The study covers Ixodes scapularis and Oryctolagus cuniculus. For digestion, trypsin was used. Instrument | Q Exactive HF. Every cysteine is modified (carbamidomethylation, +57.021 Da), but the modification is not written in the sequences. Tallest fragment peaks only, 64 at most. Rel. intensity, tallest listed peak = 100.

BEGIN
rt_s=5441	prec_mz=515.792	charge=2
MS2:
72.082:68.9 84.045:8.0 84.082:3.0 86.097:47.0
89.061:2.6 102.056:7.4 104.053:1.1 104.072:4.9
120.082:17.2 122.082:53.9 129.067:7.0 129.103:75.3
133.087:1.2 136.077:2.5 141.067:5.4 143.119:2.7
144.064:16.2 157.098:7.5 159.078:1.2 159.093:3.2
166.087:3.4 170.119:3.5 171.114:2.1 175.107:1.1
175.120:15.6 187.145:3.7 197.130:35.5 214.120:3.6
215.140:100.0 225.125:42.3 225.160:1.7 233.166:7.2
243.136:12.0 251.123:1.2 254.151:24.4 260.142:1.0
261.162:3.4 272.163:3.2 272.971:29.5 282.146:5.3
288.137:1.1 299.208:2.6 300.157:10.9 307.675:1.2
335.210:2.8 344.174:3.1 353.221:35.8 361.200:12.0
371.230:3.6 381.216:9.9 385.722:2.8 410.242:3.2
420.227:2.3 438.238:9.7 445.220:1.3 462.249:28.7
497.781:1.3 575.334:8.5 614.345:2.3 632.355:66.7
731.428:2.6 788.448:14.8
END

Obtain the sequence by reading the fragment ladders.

The 2+ precursor at m/z 515.792 corresponds to a neutral mass of 1029.569 Da.

y fragments, read from the C-terminus, starting with one water and one proton (19.018):
y1 175.120: +156.102 = R
y2 361.200: +186.080 = W
y3 462.249: +101.049 = T
y4 575.334: +113.085 = L/I
y5 632.355: +57.021 = G
y6 731.428: +99.073 = V
y7 788.448: +57.020 = G
Beyond the last y ion, up to the whole peptide (MH+): 242.13 = maybe E + L/I, or K + N; order not shown

The b ions, taken from the N-terminus, build up from a proton (1.007):
b2 243.136: +242.129 = maybe E + L/I, or K + N; order not shown
b3 300.157: +57.021 = G

Partial sequence: (242.129 Da)GVGLTWR. L is written for L/I.

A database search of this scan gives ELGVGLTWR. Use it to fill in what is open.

242.129 = EL (calculated 242.127)
The peptide's calculated mass is 1029.561 Da.

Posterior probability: 99%
What each peak is:
a2: 215.140
int(GV-CO): 129.103
immonium V: 72.082
y5: 632.355
immonium L/I: 86.097
b2-H2O: 225.125
y3: 462.249
y1: 175.120
y7: 788.448
y2: 361.200
b2: 243.136
b3: 300.157
b4-H2O: 381.216
b5-H2O: 438.238
y4: 575.334
immonium E-H2O: 84.045
int(GV): 157.098
a1: 102.056
b3-H2O: 282.146
int(VGLT): 371.230
int(GVG): 214.120
a3: 272.163
immonium W: 159.093
y2-NH3: 344.174
y7-H2O++: 385.722
int(LG-CO): 143.119
y6: 731.428
y5-H2O: 614.345
int(LG): 171.114
y3-NH3: 445.220
y5-H2O++: 307.675
int(TW): 288.137
int(TW-CO): 260.142